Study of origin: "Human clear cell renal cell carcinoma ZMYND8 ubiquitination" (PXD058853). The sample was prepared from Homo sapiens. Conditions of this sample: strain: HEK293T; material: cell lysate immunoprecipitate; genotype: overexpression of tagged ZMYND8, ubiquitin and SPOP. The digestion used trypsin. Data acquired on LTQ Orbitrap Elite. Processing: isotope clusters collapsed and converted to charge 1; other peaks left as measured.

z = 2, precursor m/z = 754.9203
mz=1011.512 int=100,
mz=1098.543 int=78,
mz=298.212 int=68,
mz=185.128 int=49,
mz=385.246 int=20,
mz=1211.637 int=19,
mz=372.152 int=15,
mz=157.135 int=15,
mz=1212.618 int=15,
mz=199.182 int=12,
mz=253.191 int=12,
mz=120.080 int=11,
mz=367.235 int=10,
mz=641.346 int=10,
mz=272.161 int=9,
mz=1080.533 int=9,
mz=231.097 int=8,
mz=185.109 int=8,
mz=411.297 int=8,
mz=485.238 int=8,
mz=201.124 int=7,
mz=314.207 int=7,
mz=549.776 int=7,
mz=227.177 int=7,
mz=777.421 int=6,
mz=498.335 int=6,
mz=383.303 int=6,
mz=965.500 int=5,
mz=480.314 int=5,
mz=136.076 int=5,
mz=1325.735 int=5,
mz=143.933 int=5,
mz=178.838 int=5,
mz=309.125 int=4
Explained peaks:
372.152,y3+
485.238,y4+
1011.512,y9+
1098.543,y10+
549.776,y10++
1211.637,y11+
185.128,b2+
298.212,b3+
411.297,b4+
498.335,b5+
1080.533,y10-H2O+
480.314,b5-H2O+
157.135,a2+
383.303,a4+
199.182,II-CO internal
201.124,IS internal
227.177,II internal
314.207,IIS internal
385.246,AIIS internal
Possible sequences: {"LAIISPTSQILHTD": 0.90}
Formula: C67H113N17O22
Mass error: +1.0 ppm
Intensity explained: 79%
Bond coverage: 6 of 13
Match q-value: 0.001
Precursor neutral mass: 1507.826 Da
Specificity: one end was not made by the enzyme
Residues the ladder does not order: L1-A2, P6-I10, H12-D14